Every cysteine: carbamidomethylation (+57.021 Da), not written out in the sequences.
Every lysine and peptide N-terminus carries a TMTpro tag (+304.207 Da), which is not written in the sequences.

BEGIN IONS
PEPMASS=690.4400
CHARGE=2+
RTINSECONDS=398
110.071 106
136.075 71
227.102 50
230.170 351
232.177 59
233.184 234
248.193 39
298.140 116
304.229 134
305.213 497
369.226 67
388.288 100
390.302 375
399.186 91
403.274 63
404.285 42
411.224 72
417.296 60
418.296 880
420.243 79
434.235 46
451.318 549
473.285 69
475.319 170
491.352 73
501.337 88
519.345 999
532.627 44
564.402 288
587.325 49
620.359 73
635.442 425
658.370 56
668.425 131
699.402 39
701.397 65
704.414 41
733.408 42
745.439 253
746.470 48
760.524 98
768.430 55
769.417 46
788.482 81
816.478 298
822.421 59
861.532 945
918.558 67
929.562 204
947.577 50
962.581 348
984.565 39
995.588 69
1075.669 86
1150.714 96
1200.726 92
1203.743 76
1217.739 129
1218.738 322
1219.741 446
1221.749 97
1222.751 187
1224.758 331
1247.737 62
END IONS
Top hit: LTPEALK
Estimated confidence: 90%
Molecular formula: C51[13C]14H112N10[15N]4O17; Theoretical neutral mass: 1378.8681 Da; Share of listed intensity explained: 60%; Cleavages seen: 5 of 6; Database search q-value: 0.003; Protein's organism: Homo sapiens; Residues the ladder does not order: P3-E4
Peak assignments: y1 +K at 451.318, y2 +L at 564.402, y3 +A at 635.442, y5 +PE at 861.532, y6 +T at 962.581, b1 +L at 418.296, b2 +T at 519.345, b4 +PE at 745.439, b5 +A at 816.478, b6 +L at 929.562, y4-H2O at 746.470, y6-NH3²⁺ at 473.285, b2-H2O at 501.337, a1 at 390.302, a2 at 491.352, a5 at 788.482, internal PE at 227.102, internal PEA at 298.140, internal TPEA at 399.186, internal PEAL at 411.224, whole tag at 305.213

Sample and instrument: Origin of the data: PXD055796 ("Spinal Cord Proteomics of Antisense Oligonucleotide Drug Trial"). This one is from Homo sapiens. Sample details: run type: fraction series; material: spinal cord tissue; extract: high-pH reversed-phase peptide fraction; fraction: 05. Protease used: trypsin. These are HCD spectra acquired on Orbitrap Astral.